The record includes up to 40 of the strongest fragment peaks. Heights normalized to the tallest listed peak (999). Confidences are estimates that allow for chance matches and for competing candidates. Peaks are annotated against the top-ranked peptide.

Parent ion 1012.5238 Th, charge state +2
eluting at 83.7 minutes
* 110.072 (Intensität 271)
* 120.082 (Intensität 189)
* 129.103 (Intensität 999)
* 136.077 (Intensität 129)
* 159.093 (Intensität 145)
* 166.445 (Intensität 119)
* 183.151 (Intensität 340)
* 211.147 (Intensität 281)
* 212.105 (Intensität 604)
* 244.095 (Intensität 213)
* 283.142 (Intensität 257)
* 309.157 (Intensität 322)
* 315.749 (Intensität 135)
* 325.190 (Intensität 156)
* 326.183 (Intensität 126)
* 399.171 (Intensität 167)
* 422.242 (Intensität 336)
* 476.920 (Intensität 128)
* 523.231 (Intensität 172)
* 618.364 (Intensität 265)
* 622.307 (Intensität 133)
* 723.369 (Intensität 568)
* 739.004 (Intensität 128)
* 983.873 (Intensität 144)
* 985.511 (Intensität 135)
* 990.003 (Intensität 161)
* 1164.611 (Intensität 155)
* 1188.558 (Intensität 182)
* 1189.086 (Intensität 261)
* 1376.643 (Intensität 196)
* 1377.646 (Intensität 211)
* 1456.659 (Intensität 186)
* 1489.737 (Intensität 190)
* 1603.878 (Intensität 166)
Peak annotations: 120.082 = immonium F, 129.103 = y(1)-H2O, 136.077 = immonium Y, 212.105 = b(2), 309.157 = b(3), 325.190 = int(NPI), 422.242 = b(4), 723.369 = y(7), 1376.643 = y(12), 1377.646 = y(12) iso1, 1489.737 = y(13)
Hits:
#1 PNPIILTFEFEPTYTGGK (confidence 90%)
PTMs: none; Formula: C96H142N20O28; Matched intensity: 48%; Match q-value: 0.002; Stretches of unproven order: P1-N2, T7-E11, P12-K18

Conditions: Organism(s): Saccharomyces cerevisiae. Conditions of this sample: material: mitochondria; genotype: wild type; method: Orbitrap Exploris 480, DDA positive mode. Digestion protease: trypsin. The peptide ions were fragmented by HCD.